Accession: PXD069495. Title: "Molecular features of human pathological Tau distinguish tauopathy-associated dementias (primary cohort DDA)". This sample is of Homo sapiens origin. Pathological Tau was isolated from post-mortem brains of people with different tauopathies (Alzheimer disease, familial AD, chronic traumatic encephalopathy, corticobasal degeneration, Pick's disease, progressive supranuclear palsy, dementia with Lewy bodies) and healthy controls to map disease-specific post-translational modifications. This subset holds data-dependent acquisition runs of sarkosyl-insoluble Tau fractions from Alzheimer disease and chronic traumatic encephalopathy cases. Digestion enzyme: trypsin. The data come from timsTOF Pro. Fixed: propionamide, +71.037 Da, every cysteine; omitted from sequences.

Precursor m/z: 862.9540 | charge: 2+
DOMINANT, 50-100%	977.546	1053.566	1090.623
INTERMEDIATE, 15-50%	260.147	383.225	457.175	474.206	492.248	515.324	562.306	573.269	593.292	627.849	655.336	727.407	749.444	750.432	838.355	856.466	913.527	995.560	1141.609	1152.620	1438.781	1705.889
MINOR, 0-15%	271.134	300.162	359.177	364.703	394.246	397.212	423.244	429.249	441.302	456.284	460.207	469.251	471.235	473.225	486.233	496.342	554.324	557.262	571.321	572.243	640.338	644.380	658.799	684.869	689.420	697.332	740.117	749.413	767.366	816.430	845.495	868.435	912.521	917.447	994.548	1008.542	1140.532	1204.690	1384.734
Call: CIADVVSLFITVMDK
Reliability: highly likely, 90%
Alternative assignments: none in contention
Modifications: only the fixed ones | Mass error: +2.7 ppm | Matched intensity: 17% | Protein's organism: Homo sapiens | Neutral mass: 1723.893 Da
Fragment ions: a2 = 260.147; b3 = 359.177; b4 = 474.206; y4 = 492.248; b5 = 573.269; y5 = 593.292; y9 = 1053.566; y10 = 1152.620